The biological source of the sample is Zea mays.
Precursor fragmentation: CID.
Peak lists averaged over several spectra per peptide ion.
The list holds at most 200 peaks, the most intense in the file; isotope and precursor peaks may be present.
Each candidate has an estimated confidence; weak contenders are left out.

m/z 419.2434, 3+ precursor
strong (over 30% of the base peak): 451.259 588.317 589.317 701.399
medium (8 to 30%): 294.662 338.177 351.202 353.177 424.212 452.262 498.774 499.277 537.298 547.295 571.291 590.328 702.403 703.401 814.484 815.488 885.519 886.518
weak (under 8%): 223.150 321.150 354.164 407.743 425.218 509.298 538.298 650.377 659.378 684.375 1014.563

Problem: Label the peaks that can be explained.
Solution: [(338.177, "y2"), (451.259, "y3"), (588.317, "y4"), (294.662, "y4^2"), (701.399, "y5"), (351.202, "y5^2"), (814.484, "y6"), (407.743, "y6^2"), (885.519, "y7"), (1014.563, "y8"), (321.150, "y2-NH3"), (571.291, "y4-NH3"), (684.375, "y5-NH3"), (498.774, "y8-H2O^2"), (353.177, "b3-H2O"), (354.164, "b3-NH3"), (424.212, "b4-H2O"), (537.298, "b5-H2O"), (650.377, "b6-H2O"), (425.218, "b4-H2O+i"), (452.262, "y3+i"), (499.277, "y8-H2O^2+i"), (538.298, "b5-H2O+i"), (589.317, "y4+i"), (590.328, "y4+2i"), (702.403, "y5+i"), (703.401, "y5+2i"), (815.488, "y6+i"), (886.518, "y7+i")]

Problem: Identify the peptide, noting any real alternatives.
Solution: QLEAILHIYR, very high

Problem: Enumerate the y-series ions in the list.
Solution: y2, y3, y4, y5, y6, y7 and y8.

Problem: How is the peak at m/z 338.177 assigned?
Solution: That's y2 at m/z 338.177, in other words the last 2 residues (YR), charge 1+.